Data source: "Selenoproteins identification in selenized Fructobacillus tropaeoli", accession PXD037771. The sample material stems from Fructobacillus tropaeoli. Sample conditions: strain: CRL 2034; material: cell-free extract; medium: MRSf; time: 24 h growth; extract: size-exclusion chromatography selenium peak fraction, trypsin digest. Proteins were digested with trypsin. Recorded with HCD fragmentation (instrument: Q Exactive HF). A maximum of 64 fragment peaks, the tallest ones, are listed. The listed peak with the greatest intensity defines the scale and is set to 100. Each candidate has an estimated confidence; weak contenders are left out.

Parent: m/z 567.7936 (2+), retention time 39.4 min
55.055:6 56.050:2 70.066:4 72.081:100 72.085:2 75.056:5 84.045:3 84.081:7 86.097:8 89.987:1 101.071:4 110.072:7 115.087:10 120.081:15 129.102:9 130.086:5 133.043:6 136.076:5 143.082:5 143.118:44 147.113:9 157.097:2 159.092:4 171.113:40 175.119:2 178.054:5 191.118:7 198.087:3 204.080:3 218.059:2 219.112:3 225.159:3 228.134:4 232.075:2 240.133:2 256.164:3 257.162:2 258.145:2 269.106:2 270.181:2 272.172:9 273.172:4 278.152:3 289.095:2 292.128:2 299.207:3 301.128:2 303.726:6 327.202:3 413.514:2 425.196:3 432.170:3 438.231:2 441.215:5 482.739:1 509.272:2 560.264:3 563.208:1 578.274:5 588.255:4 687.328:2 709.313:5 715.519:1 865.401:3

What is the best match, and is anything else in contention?
#1 VAVGVMHYMK	almost certain, 99%

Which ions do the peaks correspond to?
Imm-V (72.081) | Imm-K-17 (84.081) | Imm-H (110.072) | y1-18 (129.102) | y1-17 (130.086) | Imm-Y (136.076) | a2 (143.118) | y1 (147.113) | internal VG (157.097) | b2 (171.113) | internal AVG (228.134) | internal VGV (256.164) | internal MH (269.106) | b3 (270.181) | y2 (278.152) | a4 (299.207) | internal HY (301.128) | b4 (327.202) | internal GVMH (425.196) | internal MHY (432.170) | y3 (441.215) | y8^2 (482.739) | y4-18 (560.264) | internal MHYM (563.208) | y4 (578.274) | y5 (709.313) | y7 (865.401)